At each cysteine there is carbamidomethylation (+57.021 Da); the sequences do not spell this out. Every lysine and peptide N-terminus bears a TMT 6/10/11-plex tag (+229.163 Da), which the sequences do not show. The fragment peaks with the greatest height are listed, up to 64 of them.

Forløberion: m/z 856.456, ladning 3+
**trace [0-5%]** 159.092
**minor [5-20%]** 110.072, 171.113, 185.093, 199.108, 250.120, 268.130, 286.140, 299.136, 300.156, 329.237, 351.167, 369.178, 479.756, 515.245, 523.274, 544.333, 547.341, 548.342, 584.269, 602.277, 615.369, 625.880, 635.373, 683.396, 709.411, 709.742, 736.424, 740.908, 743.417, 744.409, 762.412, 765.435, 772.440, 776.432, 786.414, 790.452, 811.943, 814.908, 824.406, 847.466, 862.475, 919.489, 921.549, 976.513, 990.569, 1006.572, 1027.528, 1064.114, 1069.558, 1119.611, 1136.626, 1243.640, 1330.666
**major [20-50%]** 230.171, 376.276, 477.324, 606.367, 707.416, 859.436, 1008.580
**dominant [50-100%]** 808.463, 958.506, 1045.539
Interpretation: VNTAEDVSPTSTQSLTTETK
How sure: near certain, 99%
Alternative assignments: n/a
Matched intensity: 68%
Bonds covered: 16 of 19
Species: Rattus norvegicus
Peak annotations: 171.113: int. PT-28; 185.093: int. SP; 199.108: int. PT; 230.171: tag ion; 268.130: int. SPT-18; 286.140: int. SPT; 329.237: b1; 376.276: y1; 477.324: y2; 515.245: int. PTSTQ; 544.333: b3; 602.277: int. PTSTQS; 606.367: y3; 615.369: b4; 707.416: y4; 744.409: b5; 790.452: y5-18; 808.463: y5; 859.436: b6; 921.549: y6; 958.506: b7; 990.569: y7-18; 1008.580: y7; 1027.528: b8-18; 1045.539: b8; 1119.611: y8-17; 1243.640: b10; 1330.666: b11

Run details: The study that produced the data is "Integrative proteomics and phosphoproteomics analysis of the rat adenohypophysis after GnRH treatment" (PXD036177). Material from Rattus norvegicus was analysed. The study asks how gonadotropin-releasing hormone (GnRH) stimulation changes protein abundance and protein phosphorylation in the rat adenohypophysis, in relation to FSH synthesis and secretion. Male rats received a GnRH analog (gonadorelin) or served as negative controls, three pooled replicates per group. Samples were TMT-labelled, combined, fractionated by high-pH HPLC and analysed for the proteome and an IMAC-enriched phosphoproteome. Experimental condition: material: adenohypophysis; multiplexed conditions: negative control and GnRH (gonadorelin) treated. The digestion used trypsin. Instrument used: Q Exactive HF. Fragmentation used: HCD.